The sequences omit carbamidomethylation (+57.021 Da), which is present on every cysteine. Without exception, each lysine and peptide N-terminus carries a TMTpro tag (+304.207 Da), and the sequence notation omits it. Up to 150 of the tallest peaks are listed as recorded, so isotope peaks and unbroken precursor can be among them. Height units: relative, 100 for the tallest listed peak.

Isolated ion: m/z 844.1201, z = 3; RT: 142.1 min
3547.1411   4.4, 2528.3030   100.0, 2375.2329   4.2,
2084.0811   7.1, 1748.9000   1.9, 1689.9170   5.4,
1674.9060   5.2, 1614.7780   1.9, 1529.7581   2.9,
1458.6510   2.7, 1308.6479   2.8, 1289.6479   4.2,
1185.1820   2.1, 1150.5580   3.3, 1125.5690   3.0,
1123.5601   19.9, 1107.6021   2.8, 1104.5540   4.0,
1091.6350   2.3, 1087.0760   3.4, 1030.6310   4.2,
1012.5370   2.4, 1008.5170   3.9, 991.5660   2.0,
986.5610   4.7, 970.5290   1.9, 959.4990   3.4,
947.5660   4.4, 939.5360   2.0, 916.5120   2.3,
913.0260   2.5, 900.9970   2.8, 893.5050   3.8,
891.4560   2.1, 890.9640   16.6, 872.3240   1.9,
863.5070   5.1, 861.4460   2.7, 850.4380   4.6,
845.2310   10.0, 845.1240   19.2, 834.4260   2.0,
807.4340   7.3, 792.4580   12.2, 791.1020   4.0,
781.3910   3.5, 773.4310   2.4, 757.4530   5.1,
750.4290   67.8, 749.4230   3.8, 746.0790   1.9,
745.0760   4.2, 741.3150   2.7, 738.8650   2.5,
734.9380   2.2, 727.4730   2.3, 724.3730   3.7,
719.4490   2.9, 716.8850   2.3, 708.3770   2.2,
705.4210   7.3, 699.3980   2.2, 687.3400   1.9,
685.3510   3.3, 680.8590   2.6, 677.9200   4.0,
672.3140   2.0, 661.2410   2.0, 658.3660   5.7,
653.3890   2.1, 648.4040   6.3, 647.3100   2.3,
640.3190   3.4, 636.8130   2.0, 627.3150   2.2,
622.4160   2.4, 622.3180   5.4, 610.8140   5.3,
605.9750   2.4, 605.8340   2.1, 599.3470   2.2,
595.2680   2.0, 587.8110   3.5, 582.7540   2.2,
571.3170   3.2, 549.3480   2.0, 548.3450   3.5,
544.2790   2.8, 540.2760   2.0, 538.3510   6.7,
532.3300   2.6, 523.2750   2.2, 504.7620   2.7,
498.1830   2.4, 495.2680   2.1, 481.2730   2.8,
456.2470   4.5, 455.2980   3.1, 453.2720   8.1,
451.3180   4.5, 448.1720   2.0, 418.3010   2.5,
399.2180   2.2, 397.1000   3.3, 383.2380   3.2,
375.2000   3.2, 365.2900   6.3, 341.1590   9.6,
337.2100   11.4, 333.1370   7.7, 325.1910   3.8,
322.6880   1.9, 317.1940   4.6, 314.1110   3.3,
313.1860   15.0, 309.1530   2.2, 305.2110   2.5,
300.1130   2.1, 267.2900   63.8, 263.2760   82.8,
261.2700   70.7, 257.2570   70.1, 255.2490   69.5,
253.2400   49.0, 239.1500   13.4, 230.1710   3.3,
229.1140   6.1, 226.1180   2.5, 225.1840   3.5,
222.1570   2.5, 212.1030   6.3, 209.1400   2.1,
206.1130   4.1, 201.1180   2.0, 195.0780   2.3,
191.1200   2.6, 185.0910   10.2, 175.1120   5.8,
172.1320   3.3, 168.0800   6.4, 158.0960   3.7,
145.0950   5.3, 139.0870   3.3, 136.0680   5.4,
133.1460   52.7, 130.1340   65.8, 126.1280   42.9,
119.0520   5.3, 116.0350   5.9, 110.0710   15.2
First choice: IMVGSTDDPSVFNLPDSK
P(correct): 90%
Lower-ranked matches: -
Modifications: only the fixed ones | Precursor error: +4.1 ppm | Bond coverage: 10 of 17
Fragment matches: reporter (126.13); reporter (130.13); reporter (133.15); whole tag (305.21); b1+ (418.30); y1+ (451.32); y2+ (538.35); b3+ (648.40); b4+ (705.42); y4+ (750.43); b5+ (792.46); y5+ (863.51); b6+ (893.51); y7-NH3+ (1107.60); b8+ (1123.56)

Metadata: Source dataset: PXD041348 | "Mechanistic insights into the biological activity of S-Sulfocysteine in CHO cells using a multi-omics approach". The sample analysed here came from Cricetulus griseus. Experimental condition: run type: fraction series; strain: CHO-K1 GS; material: cells; extract: tryptic peptides, high pH reversed-phase fraction; fraction: fraction 3. Proteolysis was carried out with trypsin. What were the spectra measured on? timsTOF Pro.